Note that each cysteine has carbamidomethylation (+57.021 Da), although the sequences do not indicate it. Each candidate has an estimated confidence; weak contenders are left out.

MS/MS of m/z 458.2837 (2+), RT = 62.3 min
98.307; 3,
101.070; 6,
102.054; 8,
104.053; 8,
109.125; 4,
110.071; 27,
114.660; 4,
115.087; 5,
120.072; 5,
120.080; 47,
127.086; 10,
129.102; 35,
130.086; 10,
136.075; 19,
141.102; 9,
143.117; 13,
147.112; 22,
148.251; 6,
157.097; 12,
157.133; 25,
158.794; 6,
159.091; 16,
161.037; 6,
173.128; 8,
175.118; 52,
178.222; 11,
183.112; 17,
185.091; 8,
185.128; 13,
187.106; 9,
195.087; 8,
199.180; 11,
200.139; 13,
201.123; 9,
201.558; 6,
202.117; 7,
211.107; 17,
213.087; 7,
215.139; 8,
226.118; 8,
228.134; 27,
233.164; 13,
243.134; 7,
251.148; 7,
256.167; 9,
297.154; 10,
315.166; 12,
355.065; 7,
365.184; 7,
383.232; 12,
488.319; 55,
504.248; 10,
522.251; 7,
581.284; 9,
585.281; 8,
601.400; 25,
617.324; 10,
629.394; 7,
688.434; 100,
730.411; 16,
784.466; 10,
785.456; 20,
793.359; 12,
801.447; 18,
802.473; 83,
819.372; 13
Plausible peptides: {"INSLSLIR": "99%"}
PTMs: none | Chemical formula: C40H74N12O12 | Mass error: -2.3 ppm | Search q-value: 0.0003 | Order not shown by the fragments: S5-I7
Fragment matches: 175.12 y1, 488.32 y4, 601.40 y5, 688.43 y6, 802.47 y7, 228.13 b2, 315.17 b3, 784.47 y7-H2O, 785.46 y7-NH3, 211.11 b2-NH3, 297.15 b3-H2O, 200.14 a2, 173.13 internal SL-CO, 183.11 internal SL-H2O, 201.12 internal SL

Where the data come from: Taxonomy: Homo sapiens. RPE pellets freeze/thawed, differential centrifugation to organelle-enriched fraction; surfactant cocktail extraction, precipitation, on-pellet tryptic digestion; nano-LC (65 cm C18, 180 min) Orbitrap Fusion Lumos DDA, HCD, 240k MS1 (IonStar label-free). Sample conditions: material: retinal pigment epithelium, organelle-enriched fraction; clinical group: no AMD (Minnesota Grading System stage 1). Enzymatic digestion was performed using trypsin. Instrument for these spectra: Orbitrap Fusion Lumos.